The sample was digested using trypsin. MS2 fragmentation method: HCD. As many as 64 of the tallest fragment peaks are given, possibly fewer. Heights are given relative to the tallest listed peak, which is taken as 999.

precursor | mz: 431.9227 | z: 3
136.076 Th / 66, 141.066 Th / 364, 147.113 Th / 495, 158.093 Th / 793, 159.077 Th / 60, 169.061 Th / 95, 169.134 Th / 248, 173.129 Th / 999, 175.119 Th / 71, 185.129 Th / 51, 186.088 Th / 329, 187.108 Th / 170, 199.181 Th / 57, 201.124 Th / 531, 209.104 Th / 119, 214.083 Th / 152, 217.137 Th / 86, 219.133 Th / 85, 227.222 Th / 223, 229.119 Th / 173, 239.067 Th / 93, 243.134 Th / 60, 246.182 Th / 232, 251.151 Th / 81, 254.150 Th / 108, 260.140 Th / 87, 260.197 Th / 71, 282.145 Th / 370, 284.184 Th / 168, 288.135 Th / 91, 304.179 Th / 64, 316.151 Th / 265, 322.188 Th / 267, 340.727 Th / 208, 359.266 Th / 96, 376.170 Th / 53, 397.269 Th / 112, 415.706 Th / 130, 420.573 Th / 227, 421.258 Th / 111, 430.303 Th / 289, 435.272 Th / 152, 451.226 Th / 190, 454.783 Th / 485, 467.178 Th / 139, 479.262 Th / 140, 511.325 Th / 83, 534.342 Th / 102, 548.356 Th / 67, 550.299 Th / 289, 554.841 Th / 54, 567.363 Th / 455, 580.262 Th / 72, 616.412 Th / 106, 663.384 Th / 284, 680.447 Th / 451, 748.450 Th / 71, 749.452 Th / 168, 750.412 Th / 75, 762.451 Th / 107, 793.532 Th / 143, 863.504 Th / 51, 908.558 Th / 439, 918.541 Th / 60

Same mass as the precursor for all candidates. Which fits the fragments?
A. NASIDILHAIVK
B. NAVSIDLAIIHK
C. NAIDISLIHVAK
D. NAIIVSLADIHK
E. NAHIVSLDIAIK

A

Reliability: near certain, 99%
Annotation: y1 (147.113), a2 (158.093), b2-NH3 (169.061), b2 (186.088), y2 (246.182), y5 2+ (284.184), int(SID) (316.151), int(LHA) (322.188), y6 2+ (340.727), y3 (359.266), y7 2+ (397.269), int(HAIV) (421.258), y4 (430.303), int(ILHA) (435.272), y8 2+ (454.783), int(DILH) (479.262), y9 2+ (511.325), y10 2+ (554.841), y5 (567.363), y6 (680.447), y7 (793.532), y8 (908.558)